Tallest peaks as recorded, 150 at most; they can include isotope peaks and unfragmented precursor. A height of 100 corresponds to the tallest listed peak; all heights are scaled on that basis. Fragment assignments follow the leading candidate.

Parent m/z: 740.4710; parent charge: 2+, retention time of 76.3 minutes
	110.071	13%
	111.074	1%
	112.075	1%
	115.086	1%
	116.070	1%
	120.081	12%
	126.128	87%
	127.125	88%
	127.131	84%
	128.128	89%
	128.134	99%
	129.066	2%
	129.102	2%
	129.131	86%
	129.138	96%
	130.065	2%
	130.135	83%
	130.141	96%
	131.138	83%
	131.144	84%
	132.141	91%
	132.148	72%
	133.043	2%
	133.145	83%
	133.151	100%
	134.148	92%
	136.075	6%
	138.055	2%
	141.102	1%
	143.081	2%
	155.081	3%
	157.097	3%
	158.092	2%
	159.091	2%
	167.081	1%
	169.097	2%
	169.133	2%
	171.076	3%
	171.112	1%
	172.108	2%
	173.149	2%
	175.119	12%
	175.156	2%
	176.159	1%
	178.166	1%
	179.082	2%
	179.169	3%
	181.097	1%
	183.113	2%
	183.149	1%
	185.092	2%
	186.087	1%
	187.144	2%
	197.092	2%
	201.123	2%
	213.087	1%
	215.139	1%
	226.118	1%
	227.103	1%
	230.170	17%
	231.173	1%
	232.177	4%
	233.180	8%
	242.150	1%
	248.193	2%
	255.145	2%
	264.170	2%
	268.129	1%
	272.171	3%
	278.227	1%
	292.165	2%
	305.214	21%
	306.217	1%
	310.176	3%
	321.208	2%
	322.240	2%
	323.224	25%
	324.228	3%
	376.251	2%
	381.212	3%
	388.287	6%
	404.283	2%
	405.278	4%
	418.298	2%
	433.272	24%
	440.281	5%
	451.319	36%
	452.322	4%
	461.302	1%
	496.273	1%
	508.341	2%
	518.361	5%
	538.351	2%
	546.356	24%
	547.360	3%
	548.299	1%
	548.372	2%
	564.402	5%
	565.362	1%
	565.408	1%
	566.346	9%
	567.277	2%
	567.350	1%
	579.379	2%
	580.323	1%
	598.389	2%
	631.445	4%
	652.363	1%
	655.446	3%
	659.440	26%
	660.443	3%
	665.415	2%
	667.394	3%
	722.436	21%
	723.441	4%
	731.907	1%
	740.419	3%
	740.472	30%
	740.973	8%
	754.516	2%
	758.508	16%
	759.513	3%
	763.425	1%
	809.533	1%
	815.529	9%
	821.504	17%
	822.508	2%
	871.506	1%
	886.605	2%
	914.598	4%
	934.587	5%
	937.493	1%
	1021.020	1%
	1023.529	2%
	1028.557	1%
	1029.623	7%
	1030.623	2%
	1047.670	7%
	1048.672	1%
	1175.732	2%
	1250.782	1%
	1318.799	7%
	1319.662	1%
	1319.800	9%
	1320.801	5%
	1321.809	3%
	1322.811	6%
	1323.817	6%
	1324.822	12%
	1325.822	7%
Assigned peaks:
y1	451.319
y2	566.346
y3	665.415
y4	722.436
y5	821.504
y6	934.587
y7	1047.670
b1	433.272
b2	546.356
b3	659.440
b4	758.508
b5	815.529
b6	914.598
b7	1029.623
a1	405.278
a2	518.361
a3	631.445
a6	886.605
precursor++	740.472
int. VG-CO	129.102
int. VG	157.097
intact tag	305.214
tag reporter	126.128
tag reporter	127.125
tag reporter	127.131
tag reporter	128.128
tag reporter	128.134
tag reporter	129.131
tag reporter	129.138
tag reporter	130.135
tag reporter	130.141
tag reporter	131.138
tag reporter	131.144
tag reporter	132.141
tag reporter	132.148
tag reporter	133.145
tag reporter	133.151
tag reporter	134.148
intact tag isotope	306.217
y1 isotope	452.322
b2 isotope	547.360
y2 isotope	567.350
b3 isotope	660.443
y4 isotope	723.441
precursor++ isotope	740.973
b4 isotope	759.513
y5 isotope	822.508
b7 isotope	1030.623
y7 isotope	1048.672
Top hit: [TMTpro]-QLIVGVN[Deamidated]K[TMTpro]
Posterior probability: 0.75
Alternative assignments: [TMTpro]-QILVGVN[Deamidated]K[TMTpro] [0.20]
Precursor neutral mass: 1478.927 Da

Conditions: Species: Homo sapiens. The protease used was trypsin. Precursors were fragmented using HCD; instrument: Orbitrap Exploris 480.